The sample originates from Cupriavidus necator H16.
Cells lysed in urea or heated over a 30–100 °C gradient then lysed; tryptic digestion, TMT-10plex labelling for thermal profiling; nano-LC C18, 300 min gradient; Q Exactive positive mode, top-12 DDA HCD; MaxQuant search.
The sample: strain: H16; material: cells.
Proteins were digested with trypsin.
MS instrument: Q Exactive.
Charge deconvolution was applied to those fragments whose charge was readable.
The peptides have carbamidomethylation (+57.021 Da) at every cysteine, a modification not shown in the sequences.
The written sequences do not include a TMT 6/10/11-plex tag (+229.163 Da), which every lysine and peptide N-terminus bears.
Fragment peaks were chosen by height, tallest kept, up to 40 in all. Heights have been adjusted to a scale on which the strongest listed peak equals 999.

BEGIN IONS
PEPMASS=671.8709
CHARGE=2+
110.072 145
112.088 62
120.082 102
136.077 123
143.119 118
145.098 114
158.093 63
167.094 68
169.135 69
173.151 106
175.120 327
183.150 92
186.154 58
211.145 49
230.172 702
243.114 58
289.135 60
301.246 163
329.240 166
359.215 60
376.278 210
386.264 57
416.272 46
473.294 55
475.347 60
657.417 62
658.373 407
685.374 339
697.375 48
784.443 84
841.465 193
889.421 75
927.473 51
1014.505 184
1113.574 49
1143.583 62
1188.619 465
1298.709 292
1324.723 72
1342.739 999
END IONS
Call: VSGPDVGPVMR, probability 0.99
PTMs: only the fixed ones | Formula: C55[13C]4H100N15[15N]O17S | Matched intensity: 60% | Bond coverage: 7 of 10 | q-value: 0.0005
Ion assignments: y1 +R at 175.12, y6 at 658.37, y9 +GPD at 927.47, y10 +S at 1014.51, b1 +V at 329.24, b2 +S at 416.27, b3 +G at 473.29, b5 +PD at 685.37, b6 +V at 784.44, b7 +G at 841.47, y1-NH3 at 158.09, y2-NH3 at 289.14, a1 at 301.25, prec at 1342.74, imm. R-NH3 at 112.09, cleaved tag at 230.17